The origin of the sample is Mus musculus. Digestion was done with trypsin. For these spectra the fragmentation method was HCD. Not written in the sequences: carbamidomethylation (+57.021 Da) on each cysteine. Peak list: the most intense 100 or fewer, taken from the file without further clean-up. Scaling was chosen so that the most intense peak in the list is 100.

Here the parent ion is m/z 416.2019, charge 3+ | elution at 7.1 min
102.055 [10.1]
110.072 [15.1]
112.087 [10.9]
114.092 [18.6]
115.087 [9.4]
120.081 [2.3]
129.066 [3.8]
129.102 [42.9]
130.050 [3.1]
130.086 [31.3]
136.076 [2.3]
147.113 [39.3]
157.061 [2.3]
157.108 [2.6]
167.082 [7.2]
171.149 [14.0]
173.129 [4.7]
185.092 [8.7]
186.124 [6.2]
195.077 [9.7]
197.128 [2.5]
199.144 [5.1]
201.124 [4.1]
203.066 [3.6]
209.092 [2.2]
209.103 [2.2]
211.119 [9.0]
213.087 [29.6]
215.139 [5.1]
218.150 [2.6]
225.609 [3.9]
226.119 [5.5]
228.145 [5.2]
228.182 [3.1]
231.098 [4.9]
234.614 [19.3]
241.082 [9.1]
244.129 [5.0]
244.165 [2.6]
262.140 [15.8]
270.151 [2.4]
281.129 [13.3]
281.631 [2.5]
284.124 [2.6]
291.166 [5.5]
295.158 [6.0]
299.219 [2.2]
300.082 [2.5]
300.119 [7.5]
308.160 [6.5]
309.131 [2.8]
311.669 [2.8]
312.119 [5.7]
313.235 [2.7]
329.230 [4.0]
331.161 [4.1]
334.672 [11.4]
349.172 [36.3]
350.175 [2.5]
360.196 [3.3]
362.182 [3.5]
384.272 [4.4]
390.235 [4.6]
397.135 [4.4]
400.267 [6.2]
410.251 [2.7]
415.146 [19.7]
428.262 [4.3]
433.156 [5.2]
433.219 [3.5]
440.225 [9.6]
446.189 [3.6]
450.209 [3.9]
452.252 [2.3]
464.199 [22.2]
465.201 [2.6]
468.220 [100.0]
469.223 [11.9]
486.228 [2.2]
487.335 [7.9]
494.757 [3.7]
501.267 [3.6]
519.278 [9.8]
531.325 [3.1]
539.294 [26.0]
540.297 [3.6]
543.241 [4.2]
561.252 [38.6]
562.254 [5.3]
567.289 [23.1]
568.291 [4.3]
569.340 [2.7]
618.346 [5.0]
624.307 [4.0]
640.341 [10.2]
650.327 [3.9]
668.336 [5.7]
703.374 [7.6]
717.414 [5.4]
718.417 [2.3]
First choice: EEARVTPDSDK
How sure: 99%
Modified residues: none
Molecular formula: C50H83N15O22
Monoisotopic mass: 1245.5837 Da
Error: +0.1 ppm
Backbone bonds with an ion: 7 of 10
Precursor neutral mass: 1245.584 Da
Stretches of unproven order: A3-R4, V5-T6
Ion assignments: 147.113: y1 +K, 262.140: y2 +D, 349.172: y3 +S, 464.199: y4 +D, 561.252: y5 +P, 281.129: y5^2, 494.757: y9^2, 486.228: b4, 129.102: y1-H2O, 130.086: y1-NH3, 244.129: y2-H2O, 331.161: y3-H2O, 446.189: y4-H2O, 543.241: y5-H2O, 241.082: b2-H2O, 312.119: b3-H2O, 468.220: b4-H2O, 234.614: b4-H2O^2, 567.289: b5-H2O, 668.336: b6-H2O, 334.672: b6-H2O^2, 102.055: a1, 231.098: a2, 173.129: int. VT-CO, 185.092: int. PD-CO, 201.124: int. VT, 203.066: int. DS, 213.087: int. PD, 228.145: int. AR, 300.119: int. PDS, 415.146: int. PDSD, 428.262: int. ARVT, 112.087: imm. R-NH3, 281.631: y5^2+i, 350.175: y3+i, 465.201: y4+i, 469.223: b4-H2O+i, 562.254: y5+i, 568.291: b5-H2O+i